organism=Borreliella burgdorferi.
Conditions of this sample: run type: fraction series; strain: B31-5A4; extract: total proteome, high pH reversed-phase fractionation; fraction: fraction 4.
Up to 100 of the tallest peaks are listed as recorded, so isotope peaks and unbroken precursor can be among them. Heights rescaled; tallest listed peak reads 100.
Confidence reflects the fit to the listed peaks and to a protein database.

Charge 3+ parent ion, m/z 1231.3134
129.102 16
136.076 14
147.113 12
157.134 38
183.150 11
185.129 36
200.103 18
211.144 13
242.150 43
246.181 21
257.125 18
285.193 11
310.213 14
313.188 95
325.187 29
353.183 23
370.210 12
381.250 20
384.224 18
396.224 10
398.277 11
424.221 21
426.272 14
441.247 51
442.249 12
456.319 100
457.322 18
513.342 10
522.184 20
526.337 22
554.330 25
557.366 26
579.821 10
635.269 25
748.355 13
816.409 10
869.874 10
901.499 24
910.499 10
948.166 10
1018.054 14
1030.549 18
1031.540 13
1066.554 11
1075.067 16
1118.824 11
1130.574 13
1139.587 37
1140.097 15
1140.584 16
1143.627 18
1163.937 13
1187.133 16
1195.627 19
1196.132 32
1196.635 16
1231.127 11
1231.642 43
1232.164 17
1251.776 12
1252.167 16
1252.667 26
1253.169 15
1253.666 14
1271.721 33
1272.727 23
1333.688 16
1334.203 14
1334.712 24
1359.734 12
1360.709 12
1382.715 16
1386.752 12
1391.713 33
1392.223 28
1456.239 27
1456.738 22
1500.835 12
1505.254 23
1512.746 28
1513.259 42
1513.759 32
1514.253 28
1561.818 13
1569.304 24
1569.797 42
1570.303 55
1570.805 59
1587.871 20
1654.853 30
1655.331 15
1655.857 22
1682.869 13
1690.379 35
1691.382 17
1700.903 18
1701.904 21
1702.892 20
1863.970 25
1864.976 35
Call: ALQAGILNEDYIIEN(deam)GIYNSLDKIESQETPIVK
Chance of being right: 35%
Alternatives: ALQAGILNEDYIIENGIYNSLDKIESQETPIVK at M+1 (confidence 35%); ALQAGILNEDYIIENGIYN(deam)SLDKIESQETPIVK (confidence 20%)
Measured neutral mass: 3690.918 Da
Fragment matches (best match):
m/z 147.11: y1
m/z 246.18: y2
m/z 456.32: y4
m/z 557.37: y5
m/z 901.50: y8
m/z 1030.55: y9
m/z 1143.63: y10
m/z 1271.72: y11
m/z 1386.75: y12
m/z 1700.90: y15
m/z 1863.97: y16
m/z 1075.07: y19 2+
m/z 1139.59: y20 2+
m/z 1196.13: y21 2+
m/z 1391.71: y24 2+
m/z 1456.24: y25 2+
m/z 1654.85: y29 2+
m/z 1690.38: y30 2+
m/z 185.13: b2
m/z 313.19: b3
m/z 384.22: b4
m/z 441.25: b5
m/z 554.33: b6
m/z 910.50: b9
m/z 129.10: y1-H2O
m/z 1130.57: y20-H2O 2+
m/z 1382.72: y24-H2O 2+
m/z 424.22: b5-NH3
m/z 157.13: a2
m/z 285.19: a3
m/z 526.34: a6
m/z 183.15: int. PI-CO
m/z 200.10: int. QA
m/z 211.14: int. PI
m/z 242.15: int. LQ
m/z 257.13: int. QAG
m/z 310.21: int. PIV
m/z 370.21: int. LQAG
m/z 522.18: int. NEDY
m/z 136.08: imm Y
m/z 442.25: b5 isotope
m/z 457.32: y4 isotope
m/z 1031.54: y9 isotope
m/z 1140.10: y20 2+ isotope
m/z 1140.58: y20 2+ 2nd isotope
m/z 1196.64: y21 2+ isotope
m/z 1272.73: y11 isotope
m/z 1392.22: y24 2+ isotope
m/z 1456.74: y25 2+ isotope
m/z 1655.33: y29 2+ isotope
m/z 1655.86: y29 2+ 2nd isotope
m/z 1701.90: y15 isotope
m/z 1702.89: y15 2nd isotope
m/z 1864.98: y16 isotope